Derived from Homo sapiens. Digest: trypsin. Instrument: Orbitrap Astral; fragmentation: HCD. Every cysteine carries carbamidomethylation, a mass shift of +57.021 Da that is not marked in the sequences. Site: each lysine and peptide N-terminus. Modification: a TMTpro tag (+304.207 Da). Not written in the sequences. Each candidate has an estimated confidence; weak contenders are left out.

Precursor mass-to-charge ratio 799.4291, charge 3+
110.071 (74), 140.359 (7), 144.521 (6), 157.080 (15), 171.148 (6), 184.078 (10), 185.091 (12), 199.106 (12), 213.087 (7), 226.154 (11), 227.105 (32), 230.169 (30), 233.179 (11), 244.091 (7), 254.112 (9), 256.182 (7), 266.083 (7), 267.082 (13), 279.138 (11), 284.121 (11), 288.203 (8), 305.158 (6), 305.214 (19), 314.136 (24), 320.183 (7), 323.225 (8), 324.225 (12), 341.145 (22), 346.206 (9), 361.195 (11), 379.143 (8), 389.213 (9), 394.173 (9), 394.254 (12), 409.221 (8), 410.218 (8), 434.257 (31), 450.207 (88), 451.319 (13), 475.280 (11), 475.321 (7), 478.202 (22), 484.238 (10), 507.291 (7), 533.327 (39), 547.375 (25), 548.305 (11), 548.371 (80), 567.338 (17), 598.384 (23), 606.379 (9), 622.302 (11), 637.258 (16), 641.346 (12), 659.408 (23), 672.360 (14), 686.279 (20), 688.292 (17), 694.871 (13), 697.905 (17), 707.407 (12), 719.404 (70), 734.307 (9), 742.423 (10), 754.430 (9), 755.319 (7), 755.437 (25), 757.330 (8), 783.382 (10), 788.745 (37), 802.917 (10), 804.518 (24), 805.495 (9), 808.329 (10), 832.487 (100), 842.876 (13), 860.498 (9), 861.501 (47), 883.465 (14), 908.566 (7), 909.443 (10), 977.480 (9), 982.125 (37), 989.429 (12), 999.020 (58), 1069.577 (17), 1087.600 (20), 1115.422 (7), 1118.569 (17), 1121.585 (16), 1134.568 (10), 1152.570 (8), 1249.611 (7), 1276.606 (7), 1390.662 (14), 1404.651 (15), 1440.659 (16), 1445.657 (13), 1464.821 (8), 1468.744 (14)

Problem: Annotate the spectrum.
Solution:
110.071,imm H
244.091,internal GEG
305.214,whole tag
314.136,internal PES
341.145,internal PGEG
434.257,b1
451.319,y1
478.202,internal PGEGH
533.327,b2
548.371,y2
641.346,y9²⁺
659.408,y3-H2O
694.871,b10-H2O²⁺
719.404,b3
802.917,b12-H2O²⁺
832.487,b4
861.501,y5
1069.577,y7-H2O
1087.600,y7

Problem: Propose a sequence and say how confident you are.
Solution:
1. EVWIPGEGHPESPEPK 99%